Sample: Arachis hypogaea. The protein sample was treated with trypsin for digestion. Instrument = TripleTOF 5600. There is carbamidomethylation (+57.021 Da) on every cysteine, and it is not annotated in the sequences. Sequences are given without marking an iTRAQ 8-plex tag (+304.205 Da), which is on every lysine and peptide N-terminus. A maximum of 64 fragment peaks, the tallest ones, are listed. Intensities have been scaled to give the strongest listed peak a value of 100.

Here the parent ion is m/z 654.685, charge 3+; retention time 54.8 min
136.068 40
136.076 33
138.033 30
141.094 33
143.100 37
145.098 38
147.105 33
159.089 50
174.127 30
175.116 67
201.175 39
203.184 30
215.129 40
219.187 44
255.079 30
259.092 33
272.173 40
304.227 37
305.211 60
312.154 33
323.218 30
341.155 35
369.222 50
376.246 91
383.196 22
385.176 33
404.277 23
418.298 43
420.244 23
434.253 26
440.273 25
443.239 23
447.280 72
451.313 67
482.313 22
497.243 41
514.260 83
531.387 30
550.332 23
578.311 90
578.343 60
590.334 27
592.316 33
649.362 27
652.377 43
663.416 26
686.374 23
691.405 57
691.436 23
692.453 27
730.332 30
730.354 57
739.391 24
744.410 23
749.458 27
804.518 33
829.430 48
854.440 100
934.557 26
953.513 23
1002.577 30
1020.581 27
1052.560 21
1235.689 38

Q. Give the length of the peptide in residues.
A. Its length is 15 residues.

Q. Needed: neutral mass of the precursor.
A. Result 1961.033 Da; calc: (m/z − 1.00728) × 3.

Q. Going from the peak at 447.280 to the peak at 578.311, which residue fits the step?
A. A gap of 131.031 fits methionine (M), residue mass 131.040.

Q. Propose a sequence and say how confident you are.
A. AAMILESLVSEPQNR 0.99

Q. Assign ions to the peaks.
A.
175.116 y1
305.211 tag ion
376.246 b1
447.280 b2
497.243 y4-NH3
514.260 y4
550.332 a3
578.311 b3
691.405 b4
730.354 y6
829.430 y7
1002.577 b7-H2O
1020.581 b7

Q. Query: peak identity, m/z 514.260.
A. m/z 514.260 is identified as y4, representing the last 4 residues (PQNR), charge 1+.

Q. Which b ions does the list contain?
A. b1, b2, b3, b4 and b7.